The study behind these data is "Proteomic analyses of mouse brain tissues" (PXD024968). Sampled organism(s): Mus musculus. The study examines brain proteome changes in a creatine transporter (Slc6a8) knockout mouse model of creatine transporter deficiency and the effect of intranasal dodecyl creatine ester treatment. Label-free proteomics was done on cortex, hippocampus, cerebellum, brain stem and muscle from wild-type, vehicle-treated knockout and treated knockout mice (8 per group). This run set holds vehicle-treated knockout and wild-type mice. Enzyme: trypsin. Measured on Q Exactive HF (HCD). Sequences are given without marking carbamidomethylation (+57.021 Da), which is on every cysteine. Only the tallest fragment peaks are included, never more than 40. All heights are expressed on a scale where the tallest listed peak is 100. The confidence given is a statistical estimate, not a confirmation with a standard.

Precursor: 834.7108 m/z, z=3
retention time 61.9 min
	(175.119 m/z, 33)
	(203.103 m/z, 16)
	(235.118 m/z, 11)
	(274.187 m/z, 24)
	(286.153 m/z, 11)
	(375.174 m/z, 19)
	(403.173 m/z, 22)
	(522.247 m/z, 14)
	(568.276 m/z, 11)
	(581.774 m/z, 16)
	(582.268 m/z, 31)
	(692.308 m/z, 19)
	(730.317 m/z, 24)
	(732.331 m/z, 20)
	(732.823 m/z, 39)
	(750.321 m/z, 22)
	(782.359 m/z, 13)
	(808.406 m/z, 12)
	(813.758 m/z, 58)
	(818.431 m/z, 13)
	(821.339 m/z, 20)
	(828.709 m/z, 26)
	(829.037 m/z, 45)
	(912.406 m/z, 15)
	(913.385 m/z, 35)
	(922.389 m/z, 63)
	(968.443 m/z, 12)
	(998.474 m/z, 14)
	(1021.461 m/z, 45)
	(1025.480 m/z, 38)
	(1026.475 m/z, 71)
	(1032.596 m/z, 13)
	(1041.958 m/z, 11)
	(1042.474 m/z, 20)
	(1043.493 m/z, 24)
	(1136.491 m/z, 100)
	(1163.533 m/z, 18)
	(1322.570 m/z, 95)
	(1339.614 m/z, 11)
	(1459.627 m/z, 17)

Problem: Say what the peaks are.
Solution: 175.119 y1, 274.187 y2, 692.308 y5, 821.339 y6, 922.389 y7, 1021.461 y8, 1136.491 y9, 1322.570 y10, 1459.627 y11, 730.317 y11^2+, 968.443 y15^2+, 1041.958 y16^2+, 1043.493 b9, 522.247 b9^2+, 403.173 b4-NH3, 750.321 b7-NH3, 375.174 b7-H2O^2+, 912.406 b8-H2O, 913.385 b8-NH3, 1025.480 b9-H2O, 1026.475 b9-NH3, 1163.533 b10-NH3, 581.774 b10-H2O^2+, 582.268 b10-NH3^2+, 732.331 b12-H2O^2+, 732.823 b12-NH3^2+, 782.359 b13-NH3^2+, 828.709 parent-H2O^3+, 829.037 parent-NH3^3+, 235.118 int(PH)

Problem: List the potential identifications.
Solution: QGPHFAEYLHWDVTEECEVR
Est. probability: 99%

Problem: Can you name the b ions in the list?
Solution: b9.